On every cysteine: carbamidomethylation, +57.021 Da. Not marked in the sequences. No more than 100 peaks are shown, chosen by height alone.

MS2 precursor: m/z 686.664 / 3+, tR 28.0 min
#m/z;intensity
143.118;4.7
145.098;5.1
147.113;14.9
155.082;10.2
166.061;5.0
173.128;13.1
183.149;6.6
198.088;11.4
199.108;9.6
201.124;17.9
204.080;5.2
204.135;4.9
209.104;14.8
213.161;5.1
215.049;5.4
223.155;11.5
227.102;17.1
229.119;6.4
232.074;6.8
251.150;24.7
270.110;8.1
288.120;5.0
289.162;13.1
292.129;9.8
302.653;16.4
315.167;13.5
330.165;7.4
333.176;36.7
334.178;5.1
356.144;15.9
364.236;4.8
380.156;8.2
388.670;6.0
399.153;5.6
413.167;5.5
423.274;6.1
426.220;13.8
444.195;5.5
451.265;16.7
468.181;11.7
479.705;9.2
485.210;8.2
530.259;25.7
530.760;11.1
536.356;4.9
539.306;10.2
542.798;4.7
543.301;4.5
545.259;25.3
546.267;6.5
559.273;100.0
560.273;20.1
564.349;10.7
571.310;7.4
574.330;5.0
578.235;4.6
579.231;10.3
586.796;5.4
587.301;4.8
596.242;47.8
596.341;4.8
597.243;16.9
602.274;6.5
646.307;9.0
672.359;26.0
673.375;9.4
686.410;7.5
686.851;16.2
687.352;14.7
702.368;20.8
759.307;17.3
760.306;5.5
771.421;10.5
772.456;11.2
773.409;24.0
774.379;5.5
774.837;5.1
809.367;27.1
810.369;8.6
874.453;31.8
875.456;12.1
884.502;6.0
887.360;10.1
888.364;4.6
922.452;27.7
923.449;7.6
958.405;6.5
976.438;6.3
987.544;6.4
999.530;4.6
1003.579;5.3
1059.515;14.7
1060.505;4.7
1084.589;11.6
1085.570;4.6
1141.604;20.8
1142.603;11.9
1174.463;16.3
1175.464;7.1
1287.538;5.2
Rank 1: HASGDQYQATDLVIPEEGK - high
Modifications: none
Measured neutral mass: 2056.970 Da
Annotation: 559.273 y5, 596.242 b6, 333.176 y3, 672.359 y6, 560.273 y5+i, 759.307 b7, 597.243 b6+i, 1174.463 b11, 356.144 internal-PEE, 147.113 y1, 209.104 b2, 315.167 y3-H2O, 468.181 b5, 771.421 y7, 579.231 b11-NH3²⁺, 887.360 b8, 479.705 b9²⁺, 380.156 b7²⁺, 270.110 internal-ATD-H2O, 330.165 internal-TDL, 1175.464 b11+i, 958.405 b9, 884.502 y8, 760.306 b7+i, 413.167 internal-PEEG, 1287.538 b12, 334.178 y3+i, 288.120 internal-ATD, 204.135 y2, 999.530 y9, 578.235 b6-H2O, 888.364 b8+i
Another precursor seems to contribute: SLIHLYTPDGEK (2+), giving 201.124 b2, 451.265 b4, 545.259 y5, 564.349 b5, 646.307 y6, 809.367 y7, 922.452 y8, 1059.515 y9

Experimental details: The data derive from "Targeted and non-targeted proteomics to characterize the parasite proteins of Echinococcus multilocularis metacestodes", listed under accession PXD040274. Organism(s): Echinococcus multilocularis. Sample details: material: metacestode vesicle tissue; method: nanoLC C18, Q Exactive, data-dependent label-free. Protein cleavage by trypsin. Ions fragmented via HCD.